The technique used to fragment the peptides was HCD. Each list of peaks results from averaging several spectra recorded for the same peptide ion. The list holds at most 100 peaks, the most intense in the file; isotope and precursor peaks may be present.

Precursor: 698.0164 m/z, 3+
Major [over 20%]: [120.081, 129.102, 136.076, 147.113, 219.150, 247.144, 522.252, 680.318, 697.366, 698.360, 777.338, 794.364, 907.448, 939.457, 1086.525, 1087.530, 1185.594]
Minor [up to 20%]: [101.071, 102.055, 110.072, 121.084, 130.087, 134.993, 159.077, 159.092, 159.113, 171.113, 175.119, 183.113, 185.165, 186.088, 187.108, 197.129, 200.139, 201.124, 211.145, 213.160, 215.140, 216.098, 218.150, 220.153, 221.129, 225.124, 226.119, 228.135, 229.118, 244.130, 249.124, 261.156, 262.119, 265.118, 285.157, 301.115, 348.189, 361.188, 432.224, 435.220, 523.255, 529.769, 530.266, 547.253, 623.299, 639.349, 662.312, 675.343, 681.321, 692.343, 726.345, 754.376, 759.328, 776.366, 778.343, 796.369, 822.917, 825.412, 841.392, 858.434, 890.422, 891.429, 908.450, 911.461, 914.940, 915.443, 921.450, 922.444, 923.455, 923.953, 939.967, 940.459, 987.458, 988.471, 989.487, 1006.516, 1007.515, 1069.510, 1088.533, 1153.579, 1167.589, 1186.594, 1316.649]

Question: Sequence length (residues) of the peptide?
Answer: Peptide length = 19 residues.

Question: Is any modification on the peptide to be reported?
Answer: Negative.

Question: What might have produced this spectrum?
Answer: VFNADKTYFVLNGTSSSNK
Est. probability: 0.99
Close rivals: none

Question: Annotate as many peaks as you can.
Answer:
  147.113 y1
  261.156 y2
  348.189 y3
  435.220 y4
  522.252 y5
  623.299 y6
  680.318 y7
  794.364 y8
  907.448 y9
  1006.516 y10
  1153.579 y11
  1316.649 y12
  923.455 y17++
  247.144 b2
  361.188 b3
  432.224 b4
  547.253 b5
  675.343 b6
  939.457 b8
  1086.525 b9
  1185.594 b10
  129.102 y1-H2O
  130.087 y1-NH3
  244.130 y2-NH3
  662.312 y7-H2O
  777.338 y8-NH3
  890.422 y9-NH3
  989.487 y10-NH3
  914.940 y17-NH3++
  921.450 b8-H2O
  1167.589 b10-H2O
  219.150 a2
  911.461 a8
  692.343 prec-NH3+++
  159.077 int. GT
  185.165 int. VL-CO
  186.088 int. NA
  200.139 int. LN-CO
  213.160 int. VL
  228.135 int. LN
  262.119 int. FN
  265.118 int. TY
  285.157 int. LNG
  301.115 int. NAD
  120.081 imm F
  136.076 imm Y
  121.084 imm F 13C
  220.153 a2 13C
  523.255 y5 13C
  681.321 y7 13C
  778.343 y8-NH3 13C
  891.429 y9-NH3 13C
  908.450 y9 13C
  915.443 y17-NH3++ 13C
  922.444 b8-H2O 13C
  923.953 y17++ 13C
  940.459 b8 13C
  1007.515 y10 13C
  1087.530 b9 13C
  1088.533 b9 13C2
  1186.594 b10 13C

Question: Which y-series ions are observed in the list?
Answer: y1, y2, y3, y4, y5, y6, y7, y8, y9, y10, y11, y12 and y17.